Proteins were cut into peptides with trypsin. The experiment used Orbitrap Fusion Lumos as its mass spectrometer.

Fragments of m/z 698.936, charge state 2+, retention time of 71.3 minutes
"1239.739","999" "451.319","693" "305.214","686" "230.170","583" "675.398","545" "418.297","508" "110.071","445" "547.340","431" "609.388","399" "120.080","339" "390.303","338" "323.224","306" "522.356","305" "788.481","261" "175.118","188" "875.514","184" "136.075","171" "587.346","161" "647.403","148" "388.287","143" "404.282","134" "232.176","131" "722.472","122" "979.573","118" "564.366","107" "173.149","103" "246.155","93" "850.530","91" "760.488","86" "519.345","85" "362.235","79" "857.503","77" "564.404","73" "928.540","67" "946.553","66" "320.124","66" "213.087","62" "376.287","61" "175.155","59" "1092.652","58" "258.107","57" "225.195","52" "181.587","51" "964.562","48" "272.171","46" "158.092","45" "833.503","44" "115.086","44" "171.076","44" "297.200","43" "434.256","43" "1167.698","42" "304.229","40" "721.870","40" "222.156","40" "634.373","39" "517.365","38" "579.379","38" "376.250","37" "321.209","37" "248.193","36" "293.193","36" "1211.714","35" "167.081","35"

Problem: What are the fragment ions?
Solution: 451.319: y1, 522.356: y2, 609.388: y3, 722.472: y4, 850.530: y5, 979.573: y6, 418.297: b1, 547.340: b2, 675.398: b3, 788.481: b4, 875.514: b5, 946.553: b6, 833.503: y5-NH3, 857.503: b5-H2O, 928.540: b6-H2O, 390.303: a1, 519.345: a2, 647.403: a3, 760.488: a4, 258.107: internal EQ, 305.214: cleaved tag

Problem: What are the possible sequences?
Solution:
1. [+304.2071]-LEQLSAK[+304.2071] (0.99)

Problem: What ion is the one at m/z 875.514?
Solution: Ion: b5. m/z: 875.514. Corresponds to the first 5 residues (LEQLS), charge 1+.

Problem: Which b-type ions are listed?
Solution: b1, b2, b3, b4, b5 and b6.

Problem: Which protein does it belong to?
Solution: 5-cytosine rRNA methyltransferase NSUN4 (Nsun4, Q9CZ57), residues 90 to 96.

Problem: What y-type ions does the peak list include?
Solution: y1, y2, y3, y4, y5 and y6.